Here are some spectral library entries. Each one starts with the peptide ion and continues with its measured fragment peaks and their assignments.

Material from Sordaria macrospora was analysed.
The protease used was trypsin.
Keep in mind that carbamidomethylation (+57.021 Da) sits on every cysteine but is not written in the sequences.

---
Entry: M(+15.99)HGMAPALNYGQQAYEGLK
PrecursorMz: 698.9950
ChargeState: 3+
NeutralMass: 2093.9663
mz_values: [1270.603, 1253.564, 1170.508, 1159.491, 1156.561, 1102.474, 1055.476, 993.500, 976.480, 958.529, 940.401, 939.417, 936.476, 927.445, 919.456, 900.419, 894.555, 875.418, 836.417, 828.438, 825.370, 808.421, 797.371, 791.397, 790.397, 780.374, 761.378, 712.290, 684.298, 680.362, 666.911, 648.290, 609.325, 565.345, 551.742, 544.200, 516.205, 480.201, 473.163, 459.736, 446.259, 445.164, 428.249, 413.188, 399.198, 396.224, 395.708, 371.167, 356.647, 350.136, 349.151, 342.122, 321.129, 317.217, 314.146, 285.101, 278.112, 261.157, 250.118, 228.134, 221.100, 199.180, 169.097, 147.108]
intensity_values: [218, 49, 55, 51, 382, 54, 78, 999, 115, 85, 75, 583, 193, 80, 151, 58, 89, 134, 64, 76, 464, 432, 66, 218, 76, 53, 133, 959, 63, 456, 86, 129, 312, 86, 96, 696, 53, 112, 162, 68, 184, 56, 60, 58, 54, 84, 43, 62, 70, 71, 69, 81, 137, 244, 51, 131, 75, 63, 87, 129, 79, 48, 49, 151]
assignment: ["y11", "y11-NH3", null, "b11", "y10", "b10", null, "y9", "y9-NH3", null, null, "b9", "y8", null, "y8-NH3", null, null, "b9-CH4SO", null, null, "b8", "y7", null, "y7-NH3", null, null, "b8-CH4SO", "b7", "a7", "y6", null, "b7-CH4SO", "y5", null, "b10²⁺", "b5", "a5", "b5-CH4SO", "b4", "y8-H2O²⁺", "y4", "a4", "y4-H2O", "b8²⁺", null, "int PALN", "y7-H2O²⁺", null, "b7²⁺", "int YEG", "int YGQ", "b3", "b6²⁺", "y3", "int GQQ", "b2", "int NY", null, "int NY-CO", "int LN", null, null, "int AP", null]
Posterior probability: 0.99

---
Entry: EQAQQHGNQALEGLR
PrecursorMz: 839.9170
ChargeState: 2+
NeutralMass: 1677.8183
mz_values: [1615.885, 1532.750, 1505.728, 1422.728, 1351.690, 1335.596, 1334.639, 1333.670, 1317.619, 1223.632, 1222.631, 1206.889, 1206.611, 1205.601, 1188.555, 1094.570, 1093.482, 1078.537, 1075.454, 1022.426, 957.510, 901.493, 900.480, 831.411, 822.898, 822.405, 814.389, 812.404, 801.335, 786.438, 775.897, 722.320, 711.867, 711.364, 704.313, 703.347, 694.333, 677.334, 676.342, 667.836, 658.822, 658.385, 587.353, 568.244, 567.259, 548.290, 547.786, 474.267, 439.194, 345.224, 329.149, 328.161, 311.136, 258.110, 257.125, 240.097, 200.104, 197.585, 175.119, 158.094, 147.077, 129.103, 129.066, 126.455]
intensity_values: [27, 106, 28, 85, 32, 30, 34, 143, 39, 270, 43, 20, 114, 111, 24, 464, 26, 24, 32, 23, 642, 42, 38, 999, 238, 41, 28, 56, 19, 113, 37, 121, 200, 23, 43, 34, 38, 64, 68, 17, 21, 85, 38, 24, 32, 95, 36, 99, 77, 236, 32, 98, 201, 75, 21, 170, 67, 34, 154, 18, 29, 70, 19, 23]
assignment: [null, "y14-NH3", null, null, null, null, null, "y12-NH3", null, null, "y11", null, "y11-NH3 isotope", "y11-NH3", "b11-NH3", "y10", null, null, "b10-NH3", null, "y9", null, "y8", "parent-NH3²⁺", null, null, null, null, null, "y7", null, "b6", null, "y13²⁺", "b6-H2O", null, null, null, null, null, null, "y6", "y5", "b5-NH3", "b5-H2O", null, "y10²⁺", "y4", "b4-H2O", "y3", "b3", "int QAQ", "b3-H2O", "b2", "int QQ", "b2-H2O", "int QA", null, "y1", "y1-NH3", null, null, null, null]
Posterior probability: 0.99